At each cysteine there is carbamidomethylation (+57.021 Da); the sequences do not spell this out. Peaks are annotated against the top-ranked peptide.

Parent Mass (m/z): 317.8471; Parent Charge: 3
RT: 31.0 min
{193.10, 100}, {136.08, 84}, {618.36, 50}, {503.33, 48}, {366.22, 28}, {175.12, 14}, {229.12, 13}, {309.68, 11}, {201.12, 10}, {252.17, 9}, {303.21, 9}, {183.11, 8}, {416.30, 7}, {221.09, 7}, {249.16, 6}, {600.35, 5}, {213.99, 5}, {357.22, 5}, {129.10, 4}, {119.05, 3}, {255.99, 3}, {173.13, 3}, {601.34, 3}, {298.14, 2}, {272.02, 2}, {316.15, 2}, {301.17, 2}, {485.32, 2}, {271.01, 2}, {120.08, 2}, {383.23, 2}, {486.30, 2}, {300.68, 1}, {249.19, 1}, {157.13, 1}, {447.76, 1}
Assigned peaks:
immonium Y: 136.08
int. SL-28: 173.13
y1: 175.12
int. SL-18: 183.11
a2: 193.10
int. SL: 201.12
b2: 221.09
int. ID: 229.12
y4^2+: 252.17
int. IDS-18: 298.14
y5-18^2+: 300.68
y5-17^2+: 301.17
y2: 303.21
y5^2+: 309.68
int. IDS: 316.15
y6-18^2+: 357.22
y6^2+: 366.22
y3: 416.30
y7^2+: 447.76
y4-18: 485.32
y4-17: 486.30
y4: 503.33
y5-18: 600.35
y5: 618.36
Possible identities:
1) GYIDSLKR (prob. 99%)
Mods: none
Elemental formula: C42H70N12O13
Calculated mass: 950.5185 Da
Precursor error: +1.0 ppm
Bond coverage: 7 of 7
Protein: Keratin, type II cytoskeletal 2 epidermal (KRT2, P35908)
Residues: 231-238
Species: Homo sapiens
Order taken from the database: none

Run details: Taxonomy: Homo sapiens. Fragmentation: HCD.